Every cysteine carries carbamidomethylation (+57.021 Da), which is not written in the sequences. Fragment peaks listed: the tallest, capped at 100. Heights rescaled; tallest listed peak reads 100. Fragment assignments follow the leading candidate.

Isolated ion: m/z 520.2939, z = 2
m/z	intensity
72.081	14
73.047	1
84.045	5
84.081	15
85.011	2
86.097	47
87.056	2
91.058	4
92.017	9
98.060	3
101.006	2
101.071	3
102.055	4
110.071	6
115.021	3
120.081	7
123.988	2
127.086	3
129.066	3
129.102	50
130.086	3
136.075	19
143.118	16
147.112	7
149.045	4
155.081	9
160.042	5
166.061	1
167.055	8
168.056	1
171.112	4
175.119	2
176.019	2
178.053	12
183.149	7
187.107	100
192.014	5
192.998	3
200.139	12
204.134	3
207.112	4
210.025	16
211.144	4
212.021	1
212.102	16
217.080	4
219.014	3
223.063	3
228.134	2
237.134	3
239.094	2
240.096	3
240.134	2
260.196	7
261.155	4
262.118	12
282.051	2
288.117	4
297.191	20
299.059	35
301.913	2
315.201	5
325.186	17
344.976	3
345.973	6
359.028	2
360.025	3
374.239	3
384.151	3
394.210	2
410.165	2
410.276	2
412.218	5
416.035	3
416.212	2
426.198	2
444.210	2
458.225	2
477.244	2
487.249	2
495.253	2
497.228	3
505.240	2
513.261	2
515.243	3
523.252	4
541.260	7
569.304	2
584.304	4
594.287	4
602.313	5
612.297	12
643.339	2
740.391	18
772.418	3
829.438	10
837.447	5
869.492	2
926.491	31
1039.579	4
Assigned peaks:
187.107  y2 +PA
315.201  y3 +K
602.313  y6 +SEA
772.418  y8 +GL
829.438  y9 +G
926.491  y10 +P
211.144  b2 +IP
325.186  b4 +GG
297.191  y3-H2O
584.304  y6-H2O
183.149  a2
1039.579  parent
212.102  int(PGG)
228.134  int(GGL)
288.117  int(SEA)
412.218  int(PGGLS)
416.212  int(SEAK)
541.260  int(PGGLSE)
84.045  immonium E-H2O
84.081  immonium K-NH3
86.097  immonium L/I
102.055  immonium E
First choice: IPGGLSEAKPA
Confidence in the match: 0.99
Other possibilities: none
Molecular formula: C46H78N12O15; Calculated monoisotopic mass: 1038.5710 Da; Matched intensity: 42%; Cleavages seen: 7 of 10; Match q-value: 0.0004; Protein: Cystatin-A (CSTA, P01040); Protein positions: 2-12; Observed mass: 1038.573 Da; Cleavage: one end was not made by the enzyme; Order not fixed by the main ion series: S6-A8, P10-A11

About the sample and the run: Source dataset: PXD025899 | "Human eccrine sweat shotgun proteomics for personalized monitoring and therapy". Organism: Homo sapiens. The digestion used trypsin. Measurements were performed with Q Exactive Plus as the instrument. Multiply charged fragments may be listed at their singly charged m/z, since the data were charge-deconvoluted.